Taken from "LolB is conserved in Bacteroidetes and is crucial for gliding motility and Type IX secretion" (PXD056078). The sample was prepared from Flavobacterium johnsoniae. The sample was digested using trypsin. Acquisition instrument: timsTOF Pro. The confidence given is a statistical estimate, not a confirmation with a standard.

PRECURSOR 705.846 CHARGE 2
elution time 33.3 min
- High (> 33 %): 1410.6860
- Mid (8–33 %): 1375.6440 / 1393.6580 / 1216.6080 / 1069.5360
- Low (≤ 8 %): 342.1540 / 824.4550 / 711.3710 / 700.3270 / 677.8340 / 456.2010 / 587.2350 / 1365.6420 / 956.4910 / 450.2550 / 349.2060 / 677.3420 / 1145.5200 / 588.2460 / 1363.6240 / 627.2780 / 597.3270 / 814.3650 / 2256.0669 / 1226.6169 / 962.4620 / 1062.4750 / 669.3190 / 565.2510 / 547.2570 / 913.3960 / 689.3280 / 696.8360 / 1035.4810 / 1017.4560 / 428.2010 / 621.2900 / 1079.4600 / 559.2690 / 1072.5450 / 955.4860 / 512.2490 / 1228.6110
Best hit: GHFNMINFTTTK
Confidence in the match: confident, 99%
Elemental formula: C63H95N17O18S
Intensity explained: 68%
Backbone bonds with an ion: 9 of 11
Protein: ApaG protein (BKM63_09785, A0A1J7BTL1)
Protein positions: 99-110
Precursor neutral mass: 1409.677 Da
Order not shown by the fragments: T10-K12
Assigned peaks: 342.1540 -> b_3 | 349.2060 -> y_3 | 450.2550 -> y_4 | 456.2010 -> b_4 | 587.2350 -> b_5 | 597.3270 -> y_5 | 677.3420 -> y_11++ | 696.8360 -> parent-H2O++ | 700.3270 -> b_6 | 711.3710 -> y_6 | 814.3650 -> b_7 | 824.4550 -> y_7 | 955.4860 -> y_8 | 1062.4750 -> b_9 | 1069.5360 -> y_9 | 1145.5200 -> b_10-H2O | 1216.6080 -> y_10 | 1410.6860 -> parent